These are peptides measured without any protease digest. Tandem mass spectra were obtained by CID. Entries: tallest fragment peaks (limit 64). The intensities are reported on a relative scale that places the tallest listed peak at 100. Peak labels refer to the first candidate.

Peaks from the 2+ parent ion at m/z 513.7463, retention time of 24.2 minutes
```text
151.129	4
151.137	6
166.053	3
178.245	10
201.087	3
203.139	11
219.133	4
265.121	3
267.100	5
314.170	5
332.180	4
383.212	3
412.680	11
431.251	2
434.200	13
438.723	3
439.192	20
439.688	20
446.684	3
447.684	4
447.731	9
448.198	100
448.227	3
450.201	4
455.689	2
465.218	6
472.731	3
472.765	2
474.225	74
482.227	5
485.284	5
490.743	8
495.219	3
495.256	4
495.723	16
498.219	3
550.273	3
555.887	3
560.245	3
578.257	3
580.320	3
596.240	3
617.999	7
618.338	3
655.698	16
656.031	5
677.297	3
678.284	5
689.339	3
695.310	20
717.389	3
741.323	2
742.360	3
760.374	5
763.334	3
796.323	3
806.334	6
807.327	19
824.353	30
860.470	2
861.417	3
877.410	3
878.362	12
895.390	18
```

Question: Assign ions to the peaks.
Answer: 203.14 is y2; 332.18 is y3; 431.25 is y4; 596.24 is b5; 695.31 is b6; 824.35 is b7; 412.68 is b7²⁺; 895.39 is b8; 448.20 is b8²⁺; 314.17 is y3-H2O; 677.30 is b6-H2O; 678.28 is b6-NH3; 807.33 is b7-NH3; 878.36 is b8-NH3; 439.19 is b8-H2O²⁺; 439.69 is b8-NH3²⁺; 201.09 is internal EA

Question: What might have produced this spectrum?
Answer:
  QHQSDVEAL - strong, 95%

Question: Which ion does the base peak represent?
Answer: mz=448.198; ion=b8²⁺; description=the first 8 residues (QHQSDVEA), charge 2+